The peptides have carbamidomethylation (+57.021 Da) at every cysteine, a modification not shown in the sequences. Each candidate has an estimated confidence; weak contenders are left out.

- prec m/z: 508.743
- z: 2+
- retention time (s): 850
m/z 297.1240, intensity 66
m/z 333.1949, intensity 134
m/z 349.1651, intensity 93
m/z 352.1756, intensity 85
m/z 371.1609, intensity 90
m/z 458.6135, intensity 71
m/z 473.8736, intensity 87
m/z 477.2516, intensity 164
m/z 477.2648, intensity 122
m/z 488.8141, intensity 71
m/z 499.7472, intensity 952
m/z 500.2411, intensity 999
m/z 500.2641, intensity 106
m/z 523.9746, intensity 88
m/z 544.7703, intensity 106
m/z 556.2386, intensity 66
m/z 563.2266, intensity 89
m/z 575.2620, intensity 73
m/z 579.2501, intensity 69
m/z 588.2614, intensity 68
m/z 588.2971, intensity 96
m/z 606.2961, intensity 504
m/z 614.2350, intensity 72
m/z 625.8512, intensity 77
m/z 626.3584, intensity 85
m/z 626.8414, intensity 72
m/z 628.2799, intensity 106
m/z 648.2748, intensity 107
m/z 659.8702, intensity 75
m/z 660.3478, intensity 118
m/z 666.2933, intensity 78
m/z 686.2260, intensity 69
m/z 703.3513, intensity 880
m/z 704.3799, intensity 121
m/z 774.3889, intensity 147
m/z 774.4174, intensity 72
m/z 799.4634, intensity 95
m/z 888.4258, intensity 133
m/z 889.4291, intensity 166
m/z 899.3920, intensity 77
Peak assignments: y2 +WK = 333.1949, y4 +GS = 477.2516, y5 +E = 606.2961, y6 +P = 703.3513, y6++ = 352.1756, y7 +A = 774.3889, y8 +N = 888.4258, b3-NH3 = 297.1240, b6-H2O = 579.2501, b7-H2O = 666.2933, parent-H2O++ = 499.7472, parent-NH3++ = 500.2411, int PEGS = 371.1609
Putative peptide: QNAPEGSWK
Certainty: 99%
Alternative assignments: none close
Formula: C44H65N13O15
Matched intensity: 64%
Backbone bonds with an ion: 6 of 8
Precursor neutral mass: 1015.471 Da
Stretches of unproven order: G6-S7, W8-K9

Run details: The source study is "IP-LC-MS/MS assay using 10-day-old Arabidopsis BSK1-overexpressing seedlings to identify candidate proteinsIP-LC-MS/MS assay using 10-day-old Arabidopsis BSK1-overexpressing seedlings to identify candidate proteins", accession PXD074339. Organism of origin: Arabidopsis thaliana. The sample was digested using trypsin. Fragment spectra were generated by CID and measured on timsTOF Pro.